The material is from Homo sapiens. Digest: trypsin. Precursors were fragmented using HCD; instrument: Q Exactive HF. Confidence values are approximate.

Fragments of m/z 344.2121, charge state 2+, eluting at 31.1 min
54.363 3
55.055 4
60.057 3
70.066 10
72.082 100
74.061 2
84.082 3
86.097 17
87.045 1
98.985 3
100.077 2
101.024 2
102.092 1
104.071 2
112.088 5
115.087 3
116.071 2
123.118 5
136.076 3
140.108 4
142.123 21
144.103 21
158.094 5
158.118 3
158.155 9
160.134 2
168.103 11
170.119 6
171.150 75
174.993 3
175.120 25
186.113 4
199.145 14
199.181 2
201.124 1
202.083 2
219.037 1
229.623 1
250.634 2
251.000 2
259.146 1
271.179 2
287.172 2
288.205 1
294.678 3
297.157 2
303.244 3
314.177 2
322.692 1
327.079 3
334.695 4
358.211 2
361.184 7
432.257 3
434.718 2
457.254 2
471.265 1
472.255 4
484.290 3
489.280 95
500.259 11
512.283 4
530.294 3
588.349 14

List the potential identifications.
#1 VVGGSLR (confidence 0.98)

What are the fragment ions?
{"immonium V": 72.08, "immonium L/I": 86.10, "immonium R-NH3": 112.09, "y1-NH3": 158.09, "a2": 171.15, "y1": 175.12, "b2": 199.15, "int. SL": 201.12, "int. GGS": 202.08, "y2-NH3": 271.18, "y2": 288.21, "y6^2+": 294.68, "y3-NH3": 358.21, "y4": 432.26, "y5-H2O": 471.27, "y5-NH3": 472.26, "y5": 489.28, "y6": 588.35}

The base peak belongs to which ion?
The peak at m/z 72.082 comes from immonium V, that is, the immonium ion of valine.

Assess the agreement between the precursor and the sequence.
m/z (calc) = 344.2110; error = +3.1 ppm.